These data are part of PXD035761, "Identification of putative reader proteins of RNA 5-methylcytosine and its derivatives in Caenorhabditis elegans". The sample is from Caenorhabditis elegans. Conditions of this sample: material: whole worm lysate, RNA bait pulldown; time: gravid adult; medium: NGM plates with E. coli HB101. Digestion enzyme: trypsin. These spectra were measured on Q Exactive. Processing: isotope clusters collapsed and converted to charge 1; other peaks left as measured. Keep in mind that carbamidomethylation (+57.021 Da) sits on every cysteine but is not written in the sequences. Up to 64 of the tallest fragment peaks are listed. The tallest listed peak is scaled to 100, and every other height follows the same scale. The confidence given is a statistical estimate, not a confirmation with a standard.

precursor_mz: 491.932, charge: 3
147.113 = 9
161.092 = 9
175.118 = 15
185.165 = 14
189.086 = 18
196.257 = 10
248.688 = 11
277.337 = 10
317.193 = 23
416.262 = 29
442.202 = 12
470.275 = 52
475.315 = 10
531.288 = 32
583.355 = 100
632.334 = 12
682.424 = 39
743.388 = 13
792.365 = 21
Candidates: {"AREILVCTDVAAR": "near certain, 99%"}
Chemical formula: C61H108N20O20S | Intensity explained: 73% | From protein: Putative ATP-dependent RNA helicase T26G10.1 (T26G10.1, P34580) | Species: Caenorhabditis elegans | Observed mass: 1472.774 Da | Order not fixed by the main ion series: A1-I4
Ions assigned:
175.118: y1
317.193: y3
416.262: y4
470.275: b4
531.288: y5
583.355: b5
632.334: y6
682.424: b6
792.365: y7